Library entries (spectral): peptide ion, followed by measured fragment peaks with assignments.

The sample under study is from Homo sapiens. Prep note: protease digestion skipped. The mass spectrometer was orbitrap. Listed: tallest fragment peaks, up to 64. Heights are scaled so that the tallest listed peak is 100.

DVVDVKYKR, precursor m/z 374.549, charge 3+
84.045 : 4
84.082 : 6 <K-NH3 immonium>
86.097 : 24
88.040 : 8 <a1>
102.056 : 3
104.071 : 2
110.072 : 5
112.087 : 3 <R-NH3 immonium>
120.081 : 6
122.081 : 5
127.087 : 9
129.103 : 31
131.082 : 3
136.076 : 4 <Y immonium>
142.086 : 8
159.113 : 5
168.103 : 3
170.081 : 3
173.104 : 3
173.129 : 12
175.108 : 4
175.121 : 15 <y1>
183.113 : 5
187.108 : 100 <a2>
197.129 : 4
200.129 : 81
201.123 : 3
204.049 : 2
215.103 : 20 <b2>
219.038 : 2
228.172 : 2 <int(VK)>
241.155 : 18
257.125 : 2
261.182 : 8
266.486 : 3
271.202 : 6
285.182 : 5
301.178 : 7
303.216 : 2 <y2>
307.183 : 2
313.177 : 5
314.208 : 21
315.786 : 2
337.188 : 8
347.684 : 7
364.149 : 6
368.150 : 2
384.219 : 2
404.738 : 25 <y6^2+>
405.194 : 2
405.246 : 2
460.754 : 2
466.279 : 30 <y3>
469.267 : 3
487.285 : 2
594.373 : 39 <y4>
693.444 : 68 <y5>
694.360 : 4
700.385 : 9
779.429 : 7
797.439 : 39
808.470 : 11 <y6>
907.538 : 70 <y7>
1120.423 : 18
Match probability: 0.99